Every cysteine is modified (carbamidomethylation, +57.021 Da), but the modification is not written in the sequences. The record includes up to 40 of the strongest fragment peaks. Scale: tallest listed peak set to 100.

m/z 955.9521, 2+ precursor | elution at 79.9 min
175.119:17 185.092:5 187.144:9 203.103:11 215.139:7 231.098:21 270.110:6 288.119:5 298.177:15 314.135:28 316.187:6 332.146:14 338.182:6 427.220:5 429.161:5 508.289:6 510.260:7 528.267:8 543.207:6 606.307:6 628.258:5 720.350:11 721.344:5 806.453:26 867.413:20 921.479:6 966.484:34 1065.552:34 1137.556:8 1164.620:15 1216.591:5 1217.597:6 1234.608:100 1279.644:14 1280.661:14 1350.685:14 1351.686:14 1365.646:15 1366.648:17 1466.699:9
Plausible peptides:
1) ATDGSEADVVVFNTCAVR, 0.99
Theoretical neutral mass: 1909.8840 Da; Bonds covered: 10 of 17; From protein: tRNA-2-methylthio-N(6)-dimethylallyladenosine synthase (miaB, P9WK05); Organism: Mycobacterium tuberculosis; Measured neutral mass: 1909.890 Da; Stretches of unproven order: A1-D3, G4-E6, T14-V17
Annotation:
y8: 966.484
y9: 1065.552
y7: 867.413
y1: 175.119
y10: 1164.620
y12 13C: 1351.686
y12: 1350.685
y11: 1279.644
y6: 720.350
b6-H2O: 543.207
b3-H2O: 270.110
y5: 606.307
b3: 288.119
Probably co-isolated: TETLTMPSEDAQVAVYR [z=2] - b2 231.098, b3 332.146, y2 338.182, y4 508.289, y7 806.453, y8 921.479, y10 1137.556, y11 1234.608, y12 1365.646, y13 1466.699

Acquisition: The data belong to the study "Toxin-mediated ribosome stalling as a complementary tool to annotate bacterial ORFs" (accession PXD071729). The sample derives from Mycobacterium tuberculosis H37Rv. The proteins underwent trypsin digestion. Which instrument? Orbitrap Eclipse.